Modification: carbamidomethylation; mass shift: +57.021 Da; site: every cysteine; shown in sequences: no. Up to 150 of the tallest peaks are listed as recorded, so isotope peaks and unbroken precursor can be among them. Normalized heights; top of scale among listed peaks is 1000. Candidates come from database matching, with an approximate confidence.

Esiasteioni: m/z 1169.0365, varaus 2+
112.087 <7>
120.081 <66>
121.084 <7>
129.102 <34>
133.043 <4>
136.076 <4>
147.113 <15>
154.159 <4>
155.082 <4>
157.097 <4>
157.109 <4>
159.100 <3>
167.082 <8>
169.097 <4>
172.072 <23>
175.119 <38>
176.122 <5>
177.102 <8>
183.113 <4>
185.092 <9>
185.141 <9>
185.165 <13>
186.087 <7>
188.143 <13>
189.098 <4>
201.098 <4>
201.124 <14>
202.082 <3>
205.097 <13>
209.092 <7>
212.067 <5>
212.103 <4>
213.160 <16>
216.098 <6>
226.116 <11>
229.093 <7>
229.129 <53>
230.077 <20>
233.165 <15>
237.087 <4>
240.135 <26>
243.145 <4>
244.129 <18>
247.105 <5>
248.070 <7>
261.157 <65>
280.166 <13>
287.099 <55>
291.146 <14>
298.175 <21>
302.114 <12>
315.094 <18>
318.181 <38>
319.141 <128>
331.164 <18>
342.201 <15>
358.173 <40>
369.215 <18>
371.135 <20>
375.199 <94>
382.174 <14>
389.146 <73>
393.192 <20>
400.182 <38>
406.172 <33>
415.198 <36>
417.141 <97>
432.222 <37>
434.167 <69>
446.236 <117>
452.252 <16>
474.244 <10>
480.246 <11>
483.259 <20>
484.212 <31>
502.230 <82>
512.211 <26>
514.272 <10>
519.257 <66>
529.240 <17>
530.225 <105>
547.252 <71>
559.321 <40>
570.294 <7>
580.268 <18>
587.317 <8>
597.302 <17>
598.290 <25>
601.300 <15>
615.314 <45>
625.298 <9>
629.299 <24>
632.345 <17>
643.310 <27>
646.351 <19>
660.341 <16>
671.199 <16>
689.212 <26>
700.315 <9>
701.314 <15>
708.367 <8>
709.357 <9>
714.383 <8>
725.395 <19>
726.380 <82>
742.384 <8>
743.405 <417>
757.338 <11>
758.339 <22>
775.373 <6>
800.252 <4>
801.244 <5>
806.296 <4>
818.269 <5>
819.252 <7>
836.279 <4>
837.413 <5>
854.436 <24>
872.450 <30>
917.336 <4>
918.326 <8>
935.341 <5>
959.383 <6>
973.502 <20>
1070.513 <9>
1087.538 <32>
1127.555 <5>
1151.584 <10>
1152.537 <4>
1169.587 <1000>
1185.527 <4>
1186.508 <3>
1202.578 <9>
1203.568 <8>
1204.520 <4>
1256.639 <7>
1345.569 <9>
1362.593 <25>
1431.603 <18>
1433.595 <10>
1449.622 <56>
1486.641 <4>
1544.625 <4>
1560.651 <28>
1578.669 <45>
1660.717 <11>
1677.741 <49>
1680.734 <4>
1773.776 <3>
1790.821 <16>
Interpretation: LDNGFIVESCN[+0.9840]NTEPSLANNK, probability 95%
PTMs: deamidation on N11
Calculated monoisotopic mass: 2336.0591 Da
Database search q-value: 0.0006
Protein's organism: Spodoptera frugiperda
Neutral mass: 2336.058 Da
Residues whose order the peaks leave open: L1-G4, C10-N11
Assignments: 120.081 Imm-F; 121.084 Imm-F+i; 129.102 y1-H2O; 133.043 Imm-C(cam); 147.113 y1; 157.097 PS-CO internal; 167.082 PS-H2O internal; 172.072 NG internal; 177.102 GF-CO internal; 185.092 PS internal; 185.165 IV-CO internal; 186.087 AN internal; 201.098 NN-CO internal; 201.124 a2; 202.082 DN-CO internal; 205.097 GF internal; 213.160 IV internal; 216.098 NT internal; 229.093 NN internal; 230.077 DN internal; 243.145 y2-H2O; 244.129 y2-NH3; 248.070 SC internal; 261.157 y2; 280.166 PSL-H2O internal; 287.099 DNG internal; 298.175 PSL internal; 318.181 GFI internal; 319.141 NGF internal; 342.201 IVE internal; 358.173 y3-NH3; 369.215 PSLA internal; 375.199 y3; 382.174 b4-H2O; 400.182 b4; 432.222 NGFI internal; 434.167 DNGF internal; 446.236 y4; 483.259 PSLAN internal; 519.257 a5; 529.240 b5-H2O; 530.225 b5-NH3; 547.252 b5; 559.321 y5; 597.302 PSLANN internal; 643.310 b6-NH3; 646.351 y6; 660.341 b6; 725.395 y7-H2O; 726.380 y7-NH3; 742.384 b7-NH3; 743.405 y7; 854.436 y8-H2O; 872.450 y8; 973.502 y9; 1070.513 y10-NH3; 1087.538 y10; 1185.527 y11-NH3; 1345.569 y12-NH3; 1362.593 y12; 1449.622 y13; 1560.651 y14-H2O; 1578.669 y14; 1660.717 y15-NH3; 1677.741 y15; 1790.821 y16

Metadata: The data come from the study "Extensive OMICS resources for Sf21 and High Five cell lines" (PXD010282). Species listed for the study: Spodoptera frugiperda and Trichoplusia ni. Experimental condition: strain: Sf21; material: cells; extract: tryptic peptides, high pH reversed-phase prefractionated; method: MaxQuant Andromeda peak list, HCD FTMS. The protease here was trypsin. Where isotope peaks gave a fragment's charge, it was converted to its singly charged m/z.